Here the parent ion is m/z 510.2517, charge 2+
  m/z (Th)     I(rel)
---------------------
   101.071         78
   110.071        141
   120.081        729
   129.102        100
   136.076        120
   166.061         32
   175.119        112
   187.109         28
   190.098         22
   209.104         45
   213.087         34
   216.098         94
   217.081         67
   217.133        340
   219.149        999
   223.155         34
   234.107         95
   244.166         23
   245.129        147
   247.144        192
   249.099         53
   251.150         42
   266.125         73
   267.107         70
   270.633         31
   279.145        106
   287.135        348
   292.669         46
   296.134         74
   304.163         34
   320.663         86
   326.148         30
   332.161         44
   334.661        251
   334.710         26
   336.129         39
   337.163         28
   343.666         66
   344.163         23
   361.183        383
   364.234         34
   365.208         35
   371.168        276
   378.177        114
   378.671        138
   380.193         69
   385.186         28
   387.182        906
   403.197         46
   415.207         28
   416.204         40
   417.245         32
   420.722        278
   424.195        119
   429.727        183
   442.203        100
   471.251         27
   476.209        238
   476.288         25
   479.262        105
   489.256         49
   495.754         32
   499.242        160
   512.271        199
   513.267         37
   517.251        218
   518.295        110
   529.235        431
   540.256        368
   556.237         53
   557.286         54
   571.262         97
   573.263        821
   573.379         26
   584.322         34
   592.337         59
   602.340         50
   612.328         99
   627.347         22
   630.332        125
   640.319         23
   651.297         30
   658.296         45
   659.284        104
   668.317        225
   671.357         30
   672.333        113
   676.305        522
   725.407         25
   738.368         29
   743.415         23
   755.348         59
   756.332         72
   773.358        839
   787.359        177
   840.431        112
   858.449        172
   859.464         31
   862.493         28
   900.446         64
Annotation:
mz,ion
234.11,y2
371.17,y3
442.20,y4
529.24,y5
676.31,y6
773.36,y7
387.18,y7^2
247.14,b2
216.10,y2-18
217.08,y2-17
424.20,y4-18
658.30,y6-18
659.28,y6-17
755.35,y7-18
756.33,y7-17
378.18,y7-18^2
378.67,y7-17^2
219.15,a2
209.10,internal AH
217.13,internal PF-28
245.13,internal PF
266.13,internal HQ
296.13,internal SAH
332.16,internal PFS
337.16,internal AHQ
403.20,internal PFSA
540.26,internal PFSAH
668.32,internal PFSAHQ
101.07,immonium Q
110.07,immonium H
120.08,immonium F
Peptide matches:
1. FVPFSAHQS [99%]
PTMs: none
Calculated mass: 1018.4872 Da
Matched intensity: 54%
Protein: MnmC-like methyltransferase domain-containing protein (Amuc_0693, B2UPZ5)
Position in protein: 218-226
Protein's organism: Akkermansia muciniphila
Order taken from the database: F1-V2, Q8-S9

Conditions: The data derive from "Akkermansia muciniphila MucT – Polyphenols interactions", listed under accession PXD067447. Organism: Akkermansia muciniphila ATCC BAA-835. Experimental condition: strain: MucT (ATCC BAA-835); material: cells; medium: basal medium; treatment: vehicle control; time: 21 h. Proteolysis: trypsin. Spectra from Orbitrap Exploris 480, fragmentation method HCD.